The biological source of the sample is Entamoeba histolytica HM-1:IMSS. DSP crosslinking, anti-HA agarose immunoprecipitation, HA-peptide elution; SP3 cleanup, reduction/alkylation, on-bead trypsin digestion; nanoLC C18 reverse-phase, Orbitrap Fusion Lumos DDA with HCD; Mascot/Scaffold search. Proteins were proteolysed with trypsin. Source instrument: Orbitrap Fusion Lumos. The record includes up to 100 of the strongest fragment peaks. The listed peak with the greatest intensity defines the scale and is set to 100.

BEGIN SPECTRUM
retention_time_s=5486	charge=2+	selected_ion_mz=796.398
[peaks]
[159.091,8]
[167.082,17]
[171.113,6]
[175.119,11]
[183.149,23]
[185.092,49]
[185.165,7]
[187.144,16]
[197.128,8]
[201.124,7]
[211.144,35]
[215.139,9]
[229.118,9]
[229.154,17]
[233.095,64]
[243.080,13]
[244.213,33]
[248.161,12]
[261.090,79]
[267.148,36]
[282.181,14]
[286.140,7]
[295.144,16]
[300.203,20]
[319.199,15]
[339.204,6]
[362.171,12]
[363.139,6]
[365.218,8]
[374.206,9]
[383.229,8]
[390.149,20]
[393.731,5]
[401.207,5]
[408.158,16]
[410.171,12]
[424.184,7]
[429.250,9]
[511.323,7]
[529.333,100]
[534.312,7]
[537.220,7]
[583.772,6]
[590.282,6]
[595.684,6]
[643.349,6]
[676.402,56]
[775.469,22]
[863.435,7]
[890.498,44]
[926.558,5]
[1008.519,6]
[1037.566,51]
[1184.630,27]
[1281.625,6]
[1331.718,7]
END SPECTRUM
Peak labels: y2 at 248.161, y3 at 319.199, y5 at 529.333, y6 at 676.402, y7 at 775.469, y8 at 890.498, y9 at 1037.566, y10 at 1184.630, b2 at 261.090, b3 at 408.158, y5-H2O at 511.323, b2-H2O at 243.080, b3-H2O at 390.149, b4-H2O at 537.220, a2 at 233.095, int PL-CO at 183.149, int PL at 211.144, int FF-CO at 267.148, int PLA at 282.181, int FF at 295.144, int FDV at 362.171, int PLAT at 383.229, int FFD at 410.171, int FPLA at 429.250
Sequence: EMFFFDVFPLATK
How sure: 99%
Close rivals: nothing close
Modifications: none
Molecular formula: C79H110N14O19S
Share of listed intensity explained: 68%
Bond coverage: 9 of 12
Residues the ladder does not order: E1-M2, P9-L10, T12-K13